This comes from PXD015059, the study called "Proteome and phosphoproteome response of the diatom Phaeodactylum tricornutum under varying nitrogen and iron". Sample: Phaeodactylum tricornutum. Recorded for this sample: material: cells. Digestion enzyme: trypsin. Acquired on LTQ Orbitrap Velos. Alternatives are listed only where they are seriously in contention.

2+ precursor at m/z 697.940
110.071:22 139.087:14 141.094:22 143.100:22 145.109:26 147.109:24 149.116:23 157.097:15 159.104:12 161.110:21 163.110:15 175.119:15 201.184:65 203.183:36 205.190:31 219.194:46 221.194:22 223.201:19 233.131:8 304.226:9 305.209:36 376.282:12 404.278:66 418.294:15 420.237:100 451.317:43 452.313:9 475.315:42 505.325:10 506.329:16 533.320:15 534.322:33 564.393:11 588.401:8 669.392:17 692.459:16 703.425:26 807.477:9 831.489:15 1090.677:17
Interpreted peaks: 451.32: y1 | 564.39: y2 | 692.46: y4 | 807.48: y5 | 404.28: b1 | 475.32: b2 | 588.40: b3 | 703.43: b4 | 831.49: b6 | 376.28: a1 | 305.21: whole tag
Top candidate: (+304.21)-VAIDAGLK(+304.21) (high, 99%)
Modified residues: an iTRAQ 8-plex tag on the N-terminus and an iTRAQ 8-plex tag on K8; Formula: C49[13C]14H111N15[15N]2O17; Cleavages seen: 6 of 7; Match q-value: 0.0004